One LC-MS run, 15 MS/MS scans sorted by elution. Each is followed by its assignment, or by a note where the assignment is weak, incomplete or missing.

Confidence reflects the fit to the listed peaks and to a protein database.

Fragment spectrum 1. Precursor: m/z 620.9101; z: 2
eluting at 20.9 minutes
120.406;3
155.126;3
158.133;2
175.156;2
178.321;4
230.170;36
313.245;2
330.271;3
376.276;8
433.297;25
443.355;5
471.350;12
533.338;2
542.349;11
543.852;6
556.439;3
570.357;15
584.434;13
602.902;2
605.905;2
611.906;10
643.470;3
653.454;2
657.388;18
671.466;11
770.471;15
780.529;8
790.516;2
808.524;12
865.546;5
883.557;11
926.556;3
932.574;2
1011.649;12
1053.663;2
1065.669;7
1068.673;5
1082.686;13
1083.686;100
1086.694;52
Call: [TMT6plex]-KLLSHGK[TMT6plex]
Estimated probability: 0.55
Next best: K[TMT6plex]LLSHGK[TMT6plex], probability 0.35
Protein's organism: Homo sapiens | Observed mass: 1239.806 Da
What each peak is (best match): 230.170 = intact tag; 330.271 = a1; 376.276 = y1; 433.297 = y2; 443.355 = a2; 471.350 = b2; 556.439 = a3; 570.357 = y3; 584.434 = b3; 611.906 = parent-H2O^2+; 643.470 = a4; 653.454 = b4-H2O; 657.388 = y4; 671.466 = b4; 770.471 = y5; 780.529 = a5; 790.516 = b5-H2O; 808.524 = b5; 865.546 = b6; 883.557 = y6

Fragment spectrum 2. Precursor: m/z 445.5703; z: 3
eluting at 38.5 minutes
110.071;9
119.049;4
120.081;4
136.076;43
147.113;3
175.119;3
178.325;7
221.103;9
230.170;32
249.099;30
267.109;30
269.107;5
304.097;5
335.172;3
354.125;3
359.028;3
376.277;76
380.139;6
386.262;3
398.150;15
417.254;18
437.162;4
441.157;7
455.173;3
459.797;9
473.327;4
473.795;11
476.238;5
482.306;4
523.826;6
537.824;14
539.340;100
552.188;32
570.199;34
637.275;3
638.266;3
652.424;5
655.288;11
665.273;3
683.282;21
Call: EHMGDILYK[TMT6plex]
Estimated probability: 0.99
Intensity explained: 80% | Protein's organism: Homo sapiens | Observed mass: 1333.689 Da | Residues the ladder does not order: E1-H2
What each peak is: 110.071 = immonium H; 136.076 = immonium Y; 230.170 = intact tag; 249.099 = b2-H2O; 267.109 = b2; 269.107 = internal HM; 304.097 = internal MGD; 376.277 = y1; 380.139 = b3-H2O; 398.150 = b3; 437.162 = b4-H2O; 441.157 = internal HMGD; 455.173 = b4; 539.340 = y2; 552.188 = b5-H2O; 570.199 = b5; 652.424 = y3; 655.288 = a6; 665.273 = b6-H2O; 683.282 = b6

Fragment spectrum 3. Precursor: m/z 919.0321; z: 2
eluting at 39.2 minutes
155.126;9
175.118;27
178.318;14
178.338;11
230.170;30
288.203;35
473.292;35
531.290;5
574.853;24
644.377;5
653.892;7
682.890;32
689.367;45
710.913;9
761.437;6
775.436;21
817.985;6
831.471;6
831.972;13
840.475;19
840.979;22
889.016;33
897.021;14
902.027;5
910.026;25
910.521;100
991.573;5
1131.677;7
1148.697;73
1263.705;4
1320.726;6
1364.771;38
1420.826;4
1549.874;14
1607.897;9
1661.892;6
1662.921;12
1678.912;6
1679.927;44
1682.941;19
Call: [TMT6plex]-KDTDFK[TMT6plex]LNELR
Estimated probability: 0.80
Next best: K[TMT6plex]DTDFK[TMT6plex]LNELR, probability 0.10
Protein's organism: Bos taurus | Observed mass: 1836.050 Da
What each peak is (best match): 175.118 = y1; 230.170 = intact tag; 288.203 = y2; 473.292 = b2; 531.290 = y4; 574.853 = y7^2+; 644.377 = y5; 653.892 = b7^2+; 682.890 = y9^2+; 689.367 = b4; 710.913 = b8^2+; 775.436 = b9^2+; 831.972 = b10^2+; 910.026 = parent-H2O^2+; 910.521 = parent-NH3^2+; 1131.677 = y7-NH3; 1148.697 = y7; 1364.771 = y9; 1420.826 = b8; 1549.874 = b9

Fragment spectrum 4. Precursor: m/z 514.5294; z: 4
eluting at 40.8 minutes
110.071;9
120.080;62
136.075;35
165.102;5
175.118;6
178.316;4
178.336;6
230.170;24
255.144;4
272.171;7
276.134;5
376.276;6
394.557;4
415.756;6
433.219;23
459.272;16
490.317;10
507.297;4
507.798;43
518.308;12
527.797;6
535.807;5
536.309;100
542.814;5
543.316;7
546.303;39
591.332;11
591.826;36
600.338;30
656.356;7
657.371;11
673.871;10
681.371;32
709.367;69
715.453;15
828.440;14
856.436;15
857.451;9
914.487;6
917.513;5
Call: RFELYFQGPSSNK[TMT6plex]PR
Estimated probability: 0.99
Intensity explained: 84% | Protein's organism: Homo sapiens | Observed mass: 2054.088 Da | Residues the ladder does not order: R1-E3, S11-K13
What each peak is: 120.080 = immonium F; 136.075 = immonium Y; 175.118 = y1; 230.170 = intact tag; 255.144 = y2-NH3; 272.171 = y2; 276.134 = internal FQ; 415.756 = y5^2+; 433.219 = b3; 459.272 = y6^2+; 507.798 = y7^2+; 518.308 = a4; 527.797 = y8-NH3^2+; 536.309 = y8^2+; 546.303 = b4; 591.332 = y9-H2O^2+; 591.826 = y9-NH3^2+; 600.338 = y9^2+; 673.871 = y10^2+; 681.371 = a5; 709.367 = b5; 828.440 = a6; 856.436 = b6

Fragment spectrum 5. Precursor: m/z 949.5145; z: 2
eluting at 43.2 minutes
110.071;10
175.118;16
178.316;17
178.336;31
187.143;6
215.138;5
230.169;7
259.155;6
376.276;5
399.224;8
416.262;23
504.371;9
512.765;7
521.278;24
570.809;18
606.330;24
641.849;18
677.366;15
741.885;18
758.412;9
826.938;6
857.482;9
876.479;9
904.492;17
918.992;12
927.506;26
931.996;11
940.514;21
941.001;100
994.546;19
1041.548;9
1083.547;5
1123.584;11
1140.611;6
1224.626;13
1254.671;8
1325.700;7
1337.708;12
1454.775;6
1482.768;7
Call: RFGTVLTEHVAAAELGAR
Estimated probability: 0.99
Intensity explained: 73% | Protein's organism: Homo sapiens | Observed mass: 1897.014 Da | Residues the ladder does not order: R1-V5, L15-G16
What each peak is: 110.071 = immonium H; 175.118 = y1; 187.143 = internal LT-CO; 215.138 = internal LT; 416.262 = y4; 512.765 = b9-NH3^2+; 521.278 = b9^2+; 570.809 = b10^2+; 606.330 = b11^2+; 641.849 = b12^2+; 677.366 = b13^2+; 741.885 = b14^2+; 758.412 = y8; 826.938 = b16^2+; 857.482 = y9; 904.492 = b8; 940.514 = parent-H2O^2+; 941.001 = parent-NH3^2+; 994.546 = y10; 1041.548 = b9; 1123.584 = y11; 1140.611 = b10; 1224.626 = y12; 1337.708 = y13; 1454.775 = a14; 1482.768 = b14

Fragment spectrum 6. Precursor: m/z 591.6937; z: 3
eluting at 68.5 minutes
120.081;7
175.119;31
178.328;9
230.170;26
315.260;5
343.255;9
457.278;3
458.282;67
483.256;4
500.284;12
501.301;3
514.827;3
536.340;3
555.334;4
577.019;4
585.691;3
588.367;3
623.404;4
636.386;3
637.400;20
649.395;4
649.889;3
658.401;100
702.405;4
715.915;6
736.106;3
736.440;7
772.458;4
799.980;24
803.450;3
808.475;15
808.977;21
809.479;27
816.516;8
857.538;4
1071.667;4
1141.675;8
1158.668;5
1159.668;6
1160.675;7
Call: [TMT6plex]-LDPFTIK[TMT6plex]PLDR
Estimated probability: 0.99
Intensity explained: 72% | Protein's organism: Homo sapiens | Observed mass: 1772.059 Da | Cleavage: one end was not made by the enzyme | Residues the ladder does not order: P8-D10
What each peak is: 120.081 = immonium F; 175.119 = y1; 230.170 = intact tag; 315.260 = a1; 343.255 = b1; 458.282 = b2; 483.256 = y4-NH3; 500.284 = y4; 536.340 = y7^2+; 555.334 = b3; 585.691 = parent-H2O^3+; 637.400 = b7^2+; 649.395 = y9-H2O^2+; 649.889 = y9-NH3^2+; 658.401 = y9^2+; 702.405 = b4; 715.915 = y10^2+; 799.980 = b10^2+; 803.450 = b5; 816.516 = internal PFTIK[TMT6plex]; 857.538 = y5; 1071.667 = y7

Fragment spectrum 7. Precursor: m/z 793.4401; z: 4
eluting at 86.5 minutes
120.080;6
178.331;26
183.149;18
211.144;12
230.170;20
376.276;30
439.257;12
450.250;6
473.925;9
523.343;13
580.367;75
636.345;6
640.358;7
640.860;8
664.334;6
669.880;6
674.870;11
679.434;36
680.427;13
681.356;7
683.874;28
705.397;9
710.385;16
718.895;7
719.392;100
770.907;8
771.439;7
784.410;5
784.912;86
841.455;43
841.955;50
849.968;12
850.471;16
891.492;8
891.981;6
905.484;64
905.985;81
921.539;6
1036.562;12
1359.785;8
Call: [TMT6plex]-DSFK[TMT6plex]AGGSASAMLQPLLDNQVGFK[TMT6plex] selected as M+2
Estimated probability: 0.99
Intensity explained: 83% | Protein's organism: Homo sapiens | Observed mass: 3169.731 Da (M+2 peak) | Residues the ladder does not order: D1-A9, P15-L17, N19-Q20
What each peak is: 120.080 = immonium F; 183.149 = internal PL-CO; 211.144 = internal PL; 230.170 = intact tag; 376.276 = y1; 439.257 = internal PLLD; 523.343 = y2; 580.367 = y3; 640.358 = b9^2+; 640.860 = b9^2+ 13C; 674.870 = b10-H2O^2+; 679.434 = y4; 681.356 = internal PLLDNQ; 683.874 = b10^2+; 710.385 = b11-H2O^2+; 719.392 = b11^2+; 784.912 = b12^2+; 841.455 = b13^2+; 841.955 = b13^2+ 13C; 905.484 = b14^2+; 905.985 = b14^2+ 13C; 921.539 = y6; 1036.562 = y7; 1359.785 = y10

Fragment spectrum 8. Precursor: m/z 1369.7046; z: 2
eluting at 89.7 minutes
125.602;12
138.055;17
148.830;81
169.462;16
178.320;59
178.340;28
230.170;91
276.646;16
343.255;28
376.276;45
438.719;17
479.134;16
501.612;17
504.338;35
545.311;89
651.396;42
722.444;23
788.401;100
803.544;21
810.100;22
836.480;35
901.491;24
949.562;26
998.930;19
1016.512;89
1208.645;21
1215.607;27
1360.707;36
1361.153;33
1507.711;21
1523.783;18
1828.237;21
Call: [TMT6plex]-LSDQDLDQALSDEELNAFQK[TMT6plex] selected as M+1
Estimated probability: 0.99
Intensity explained: 60% | Protein's organism: Homo sapiens | Observed mass: 2737.395 Da (M+1 peak) | Residues the ladder does not order: S2-D3, Q4-D5, Q8-A9, L10-E14
What each peak is: 230.170 = intact tag; 343.255 = b1; 376.276 = y1; 504.338 = y2; 545.311 = b3; 651.396 = y3; 722.444 = y4; 788.401 = b5; 836.480 = y5; 901.491 = b6; 949.562 = y6; 1016.512 = b7; 1215.607 = b9; 1360.707 = parent-NH3^2+

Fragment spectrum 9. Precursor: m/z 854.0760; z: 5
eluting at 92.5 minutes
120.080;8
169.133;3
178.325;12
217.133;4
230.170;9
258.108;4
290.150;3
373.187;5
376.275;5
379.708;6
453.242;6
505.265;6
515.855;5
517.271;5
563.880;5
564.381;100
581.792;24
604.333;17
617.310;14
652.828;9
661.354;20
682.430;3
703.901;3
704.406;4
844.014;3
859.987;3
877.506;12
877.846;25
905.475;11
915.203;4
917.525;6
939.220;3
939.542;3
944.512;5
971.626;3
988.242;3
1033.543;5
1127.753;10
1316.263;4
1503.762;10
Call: [TMT6plex]-GSMVGPFQEAAFALPVSGMDK[TMT6plex]PVFTDPPVK[TMT6plex]TK[TMT6plex] selected as M+1
Estimated probability: 0.90
Intensity explained: 64% | Protein's organism: Homo sapiens | Observed mass: 4265.344 Da (M+1 peak) | Residues the ladder does not order: G1-M3, P6-F7, E9-A13, P15-K21, P22-D26, P28-T31
What each peak is: 120.080 = immonium F; 230.170 = intact tag; 258.108 = internal QE; 290.150 = internal AAF; 373.187 = internal PFQ; 376.275 = y1; 505.265 = b3; 515.855 = y5^2+; 564.381 = y6^2+; 604.333 = b4; 661.354 = b5; 844.014 = y11^2+; 877.506 = y18^3+; 877.846 = y18^3+ 13C; 905.475 = b7; 915.203 = y19^3+; 1033.543 = b8; 1127.753 = y6

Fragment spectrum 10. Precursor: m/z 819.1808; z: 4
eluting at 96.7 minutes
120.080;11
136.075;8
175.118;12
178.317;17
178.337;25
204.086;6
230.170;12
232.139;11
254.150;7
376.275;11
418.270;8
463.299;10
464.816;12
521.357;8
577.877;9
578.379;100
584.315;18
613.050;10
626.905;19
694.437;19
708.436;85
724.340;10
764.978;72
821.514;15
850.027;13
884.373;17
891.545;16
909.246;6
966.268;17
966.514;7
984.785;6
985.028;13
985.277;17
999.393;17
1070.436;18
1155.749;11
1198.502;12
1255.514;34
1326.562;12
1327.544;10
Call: [TMT6plex]-K[TMT6plex]VIEINPYLLGTM[Oxidation]AGGAADC[Carbamidomethyl]SFWER selected as M+1
Estimated probability: 0.99
Intensity explained: 69% | Protein's organism: Homo sapiens | Observed mass: 3272.694 Da (M+1 peak) | Residues the ladder does not order: K1-E4, T12-M13, G16-A17, S21-E24
What each peak is: 120.080 = immonium F; 136.075 = immonium Y; 175.118 = y1; 230.170 = intact tag; 464.816 = b4^2+; 521.357 = b5^2+; 578.379 = b6^2+; 626.905 = b7^2+; 708.436 = b8^2+; 724.340 = y5; 764.978 = b9^2+; 821.514 = b10^2+; 850.027 = b11^2+; 884.373 = y6; 891.545 = b12-H2O^2+; 999.393 = y7; 1070.436 = y8; 1155.749 = b6; 1198.502 = y10; 1255.514 = y11; 1326.562 = y12

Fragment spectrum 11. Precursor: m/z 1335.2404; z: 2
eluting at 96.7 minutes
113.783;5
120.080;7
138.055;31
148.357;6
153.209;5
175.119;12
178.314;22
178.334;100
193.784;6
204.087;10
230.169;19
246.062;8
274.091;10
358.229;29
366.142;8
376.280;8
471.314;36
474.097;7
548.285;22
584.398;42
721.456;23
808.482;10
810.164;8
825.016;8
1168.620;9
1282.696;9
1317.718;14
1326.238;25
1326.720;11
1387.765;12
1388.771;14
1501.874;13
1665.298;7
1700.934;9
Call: [TMT6plex]-QLLHSC[Carbamidomethyl]TVIATNILLVDEIMR selected as M+1
Estimated probability: 0.99
Intensity explained: 45% | Observed mass: 2668.466 Da (M+1 peak) | Residues the ladder does not order: C6-V8, A10-D17, E18-M20
What each peak is: 175.119 = y1; 230.169 = intact tag; 358.229 = b1; 471.314 = b2; 548.285 = y4; 584.398 = b3; 721.456 = b4; 808.482 = b5; 1168.620 = b8; 1326.238 = parent-NH3^2+; 1387.765 = y12; 1388.771 = y12 13C

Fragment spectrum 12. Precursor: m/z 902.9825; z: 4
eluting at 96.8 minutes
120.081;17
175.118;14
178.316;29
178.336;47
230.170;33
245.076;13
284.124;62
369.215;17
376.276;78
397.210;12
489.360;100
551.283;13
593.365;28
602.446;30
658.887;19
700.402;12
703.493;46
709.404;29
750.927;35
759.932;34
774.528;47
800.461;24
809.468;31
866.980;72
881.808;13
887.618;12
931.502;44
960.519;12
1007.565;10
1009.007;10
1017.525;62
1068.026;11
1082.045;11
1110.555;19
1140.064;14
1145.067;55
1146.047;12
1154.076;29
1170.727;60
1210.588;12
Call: [TMT6plex]-LK[TMT6plex]LEQDMTTVDEGDEGSMPADIATLLK[TMT6plex] selected as M+1
Estimated probability: 0.99
Intensity explained: 83% | Protein's organism: Homo sapiens | Observed mass: 3607.901 Da (M+1 peak) | Residues the ladder does not order: L1-D6, G13-D14, P19-D21
What each peak is: 230.170 = intact tag; 245.076 = internal DE; 284.124 = internal PAD; 376.276 = y1; 397.210 = internal PADI; 489.360 = y2; 593.365 = b6^2+; 602.446 = y3; 658.887 = b7^2+; 700.402 = b8-H2O^2+; 703.493 = y4; 709.404 = b8^2+; 750.927 = b9-H2O^2+; 759.932 = b9^2+; 774.528 = y5; 800.461 = b10-H2O^2+; 809.468 = b10^2+; 866.980 = b11^2+; 887.618 = y6; 931.502 = b12^2+; 1009.007 = b14-NH3^2+; 1017.525 = b14^2+; 1082.045 = b15^2+; 1110.555 = b16^2+; 1145.067 = b17-H2O^2+; 1154.076 = b17^2+; 1170.727 = y9; 1210.588 = b18-H2O^2+

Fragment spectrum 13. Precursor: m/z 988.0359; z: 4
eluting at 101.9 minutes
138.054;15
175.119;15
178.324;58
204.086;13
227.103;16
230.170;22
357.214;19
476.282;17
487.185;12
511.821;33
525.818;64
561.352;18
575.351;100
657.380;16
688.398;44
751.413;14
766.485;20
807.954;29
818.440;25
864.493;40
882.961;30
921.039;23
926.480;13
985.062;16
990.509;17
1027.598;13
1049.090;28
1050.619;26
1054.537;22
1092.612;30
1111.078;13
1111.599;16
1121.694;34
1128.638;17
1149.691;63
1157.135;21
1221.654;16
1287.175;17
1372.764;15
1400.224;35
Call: [TMT6plex]-GPRPVQSVVPEMEESGAQLLLEMLTFNPHK[TMT6plex]R selected as M+1
Estimated probability: 0.99
Intensity explained: 82% | Protein's organism: Homo sapiens | Observed mass: 3948.114 Da (M+1 peak) | Residues the ladder does not order: G1-S7, P10-E11, G16-A17, M23-L24, F26-N27, P28-K30
What each peak is: 175.119 = y1; 227.103 = internal PE; 230.170 = intact tag; 476.282 = b7^2+; 487.185 = internal PEME; 525.818 = b8^2+; 575.351 = b9^2+; 688.398 = b11^2+; 751.413 = y10^2+; 766.485 = y4; 807.954 = y11^2+; 818.440 = b13^2+; 864.493 = y12^2+; 882.961 = b14^2+; 921.039 = y13^2+; 926.480 = b15^2+; 985.062 = y14^2+; 990.509 = b17^2+; 1027.598 = y6; 1049.090 = y16^2+; 1050.619 = b8; 1054.537 = b18^2+; 1092.612 = y17^2+; 1111.078 = b19^2+; 1121.694 = a9; 1128.638 = y7; 1149.691 = b9; 1157.135 = y18^2+; 1221.654 = y19^2+; 1287.175 = y20^2+; 1372.764 = y9; 1400.224 = y22^2+

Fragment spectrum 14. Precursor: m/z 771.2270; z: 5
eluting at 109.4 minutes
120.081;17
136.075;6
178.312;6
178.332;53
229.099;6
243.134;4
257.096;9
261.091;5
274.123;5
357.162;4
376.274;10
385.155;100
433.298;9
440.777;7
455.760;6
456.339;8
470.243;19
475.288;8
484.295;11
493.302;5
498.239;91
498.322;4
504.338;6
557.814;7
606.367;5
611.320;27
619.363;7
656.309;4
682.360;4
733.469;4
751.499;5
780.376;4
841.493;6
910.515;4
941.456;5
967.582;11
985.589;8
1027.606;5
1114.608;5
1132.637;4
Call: [TMT6plex]-LGLAEQSVLAALSQAVSLTPPGQEFPPAMVDAGK[TMT6plex] selected as M+1
Estimated probability: 0.60
Observed mass: 3851.099 Da (M+1 peak)
What each peak is: 120.081 = immonium F; 376.274 = y1; 433.298 = y2; 504.338 = y3; 557.814 = y9^2+; 619.363 = y4; 841.493 = b6; 910.515 = b7-H2O; 1027.606 = b8; 1114.608 = y9

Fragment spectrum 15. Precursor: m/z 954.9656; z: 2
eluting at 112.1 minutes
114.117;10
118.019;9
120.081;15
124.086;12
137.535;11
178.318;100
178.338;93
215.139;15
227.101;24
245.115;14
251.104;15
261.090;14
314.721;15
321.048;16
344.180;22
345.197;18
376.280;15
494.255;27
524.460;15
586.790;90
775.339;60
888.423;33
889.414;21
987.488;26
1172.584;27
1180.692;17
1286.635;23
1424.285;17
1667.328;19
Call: [TMT6plex]-N[Deamidated]NSNDIVNAIMELTM
Estimated probability: 0.80
Observed mass: 1907.917 Da
What each peak is: 251.104 = y2; 344.180 = internal ELT; 345.197 = b1; 775.339 = b5; 888.423 = b6; 987.488 = b7; 1172.584 = b9

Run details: The sample was prepared from Homo sapiens. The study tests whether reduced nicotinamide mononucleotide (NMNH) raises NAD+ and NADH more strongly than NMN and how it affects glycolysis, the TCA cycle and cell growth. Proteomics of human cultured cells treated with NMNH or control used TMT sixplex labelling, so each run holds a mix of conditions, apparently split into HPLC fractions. Conditions of this sample: material: cultured cells. Peptides were generated by digestion with trypsin. Instrument: Orbitrap Fusion Lumos, HCD.